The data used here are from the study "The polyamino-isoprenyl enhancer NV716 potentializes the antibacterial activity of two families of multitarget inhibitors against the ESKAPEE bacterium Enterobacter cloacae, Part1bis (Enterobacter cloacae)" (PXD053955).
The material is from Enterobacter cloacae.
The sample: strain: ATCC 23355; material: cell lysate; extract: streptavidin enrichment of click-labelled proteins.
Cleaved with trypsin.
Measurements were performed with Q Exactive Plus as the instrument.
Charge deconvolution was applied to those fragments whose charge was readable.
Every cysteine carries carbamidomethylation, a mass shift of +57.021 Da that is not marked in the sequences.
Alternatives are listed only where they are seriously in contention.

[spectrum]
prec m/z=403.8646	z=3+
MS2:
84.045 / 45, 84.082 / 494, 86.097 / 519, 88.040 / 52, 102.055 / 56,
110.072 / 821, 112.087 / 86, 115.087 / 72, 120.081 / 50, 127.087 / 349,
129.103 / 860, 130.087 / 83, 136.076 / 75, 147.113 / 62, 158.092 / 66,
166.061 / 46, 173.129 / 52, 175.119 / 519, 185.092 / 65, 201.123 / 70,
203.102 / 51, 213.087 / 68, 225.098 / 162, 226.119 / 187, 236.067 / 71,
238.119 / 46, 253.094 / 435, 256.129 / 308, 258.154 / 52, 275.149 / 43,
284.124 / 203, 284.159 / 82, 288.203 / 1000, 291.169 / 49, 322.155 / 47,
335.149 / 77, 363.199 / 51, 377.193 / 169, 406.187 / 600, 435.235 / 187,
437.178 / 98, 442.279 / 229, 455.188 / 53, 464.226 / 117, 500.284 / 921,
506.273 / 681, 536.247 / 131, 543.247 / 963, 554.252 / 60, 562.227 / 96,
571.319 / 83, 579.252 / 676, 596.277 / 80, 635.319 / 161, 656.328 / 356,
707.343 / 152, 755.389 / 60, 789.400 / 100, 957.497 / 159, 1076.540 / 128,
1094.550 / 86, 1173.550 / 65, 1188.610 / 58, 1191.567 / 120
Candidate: DHTTVLHACR (near certain)
Mods: only the fixed ones | Elemental formula: C49H80N18O16S | Theoretical neutral mass: 1208.5720 Da | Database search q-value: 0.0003 | Organism: Enterobacter cloacae
Marked peaks: y1 (175.119), y2 (335.149), y3 (406.187), y4 (543.247), y5 (656.328), y6 (755.389), y8 (957.497), y9 (1094.550), b2 (253.094), b4 (455.188), b5 (554.252), y1-NH3 (158.092), y9-H2O (1076.540), b4-H2O (437.178), b5-H2O (536.247), a1 (88.040), a2 (225.098), immonium L/I (86.097), immonium H (110.072), immonium R-NH3 (112.087)